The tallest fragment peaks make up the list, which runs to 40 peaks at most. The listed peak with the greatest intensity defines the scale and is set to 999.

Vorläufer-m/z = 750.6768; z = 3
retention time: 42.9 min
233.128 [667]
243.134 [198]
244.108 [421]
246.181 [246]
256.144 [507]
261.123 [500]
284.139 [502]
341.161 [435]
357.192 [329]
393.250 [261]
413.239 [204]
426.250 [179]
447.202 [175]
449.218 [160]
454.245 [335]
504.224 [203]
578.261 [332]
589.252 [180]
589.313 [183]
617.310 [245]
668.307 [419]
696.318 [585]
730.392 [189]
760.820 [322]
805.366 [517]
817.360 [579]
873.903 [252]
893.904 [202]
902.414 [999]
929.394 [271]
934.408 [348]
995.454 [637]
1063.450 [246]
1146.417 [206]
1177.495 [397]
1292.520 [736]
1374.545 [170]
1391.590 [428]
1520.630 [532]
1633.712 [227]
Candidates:
  YPWGIIEVDNEEHC(cam)DFVK (near certain, 99%)
PTMs: carbamidomethylation on C14 | Formula: C102H144N24O32S | Monoisotopic mass: 2249.0099 Da | Explained intensity: 93% | Bonds covered: 15 of 17 | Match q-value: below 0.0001 | Species: Chaetomium thermophilum | Order taken from the database: C14-D15, V17-K18
Peak assignments:
233.128 [667] <a2>
243.134 [198] <internal IE>
244.108 [421] <internal WG>
246.181 [246] <y2>
256.144 [507] <internal PW-CO>
261.123 [500] <b2>
284.139 [502] <internal PW>
341.161 [435] <internal PWG>
357.192 [329] <internal WGI>
393.250 [261] <y3>
413.239 [204] <internal GIIE>
426.250 [179] <?>
447.202 [175] <b3>
449.218 [160] <?>
454.245 [335] <internal PWGI>
504.224 [203] <b4>
578.261 [332] <?>
589.252 [180] <y9^2>
589.313 [183] <a5>
617.310 [245] <b5>
668.307 [419] <y5>
696.318 [585] <y17^3>
730.392 [189] <b6>
760.820 [322] <y12^2>
805.366 [517] <y6>
817.360 [579] <y13^2>
873.903 [252] <y14^2>
893.904 [202] <y15-NH3^2>
902.414 [999] <y15^2>
929.394 [271] <b15^2>
934.408 [348] <y7>
995.454 [637] <y16^2>
1063.450 [246] <y8>
1146.417 [206] <?>
1177.495 [397] <y9>
1292.520 [736] <y10>
1374.545 [170] <?>
1391.590 [428] <y11>
1520.630 [532] <y12>
1633.712 [227] <y13>

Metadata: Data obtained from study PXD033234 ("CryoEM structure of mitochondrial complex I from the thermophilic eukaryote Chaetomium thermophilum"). The sample under study is from Thermochaetoides thermophila. Sample details: material: purified mitochondrial complex I. For digestion, trypsin was used. Spectra were acquired by HCD fragmentation; the instrument was Orbitrap Fusion Lumos.